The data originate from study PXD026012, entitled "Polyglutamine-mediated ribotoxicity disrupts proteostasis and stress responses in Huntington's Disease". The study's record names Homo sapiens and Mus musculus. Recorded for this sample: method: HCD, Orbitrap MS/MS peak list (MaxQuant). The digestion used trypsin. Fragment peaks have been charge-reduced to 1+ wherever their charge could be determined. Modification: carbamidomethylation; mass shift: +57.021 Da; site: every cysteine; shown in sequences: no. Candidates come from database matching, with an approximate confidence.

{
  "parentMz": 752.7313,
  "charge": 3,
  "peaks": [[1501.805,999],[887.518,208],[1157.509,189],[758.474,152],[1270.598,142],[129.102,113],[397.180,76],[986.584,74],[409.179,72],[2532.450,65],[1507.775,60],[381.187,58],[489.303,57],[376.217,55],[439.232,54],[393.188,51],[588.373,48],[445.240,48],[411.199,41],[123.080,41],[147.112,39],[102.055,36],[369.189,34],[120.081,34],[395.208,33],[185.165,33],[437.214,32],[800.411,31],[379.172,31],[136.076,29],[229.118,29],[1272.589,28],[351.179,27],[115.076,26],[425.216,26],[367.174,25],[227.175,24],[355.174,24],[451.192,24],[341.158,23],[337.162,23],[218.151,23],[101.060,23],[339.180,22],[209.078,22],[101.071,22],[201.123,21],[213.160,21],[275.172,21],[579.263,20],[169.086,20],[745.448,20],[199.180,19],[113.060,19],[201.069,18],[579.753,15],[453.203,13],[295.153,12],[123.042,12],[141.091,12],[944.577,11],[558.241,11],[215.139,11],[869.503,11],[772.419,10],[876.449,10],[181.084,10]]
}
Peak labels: none made
Putative IDs: unknown
Measured neutral mass: 2255.172 Da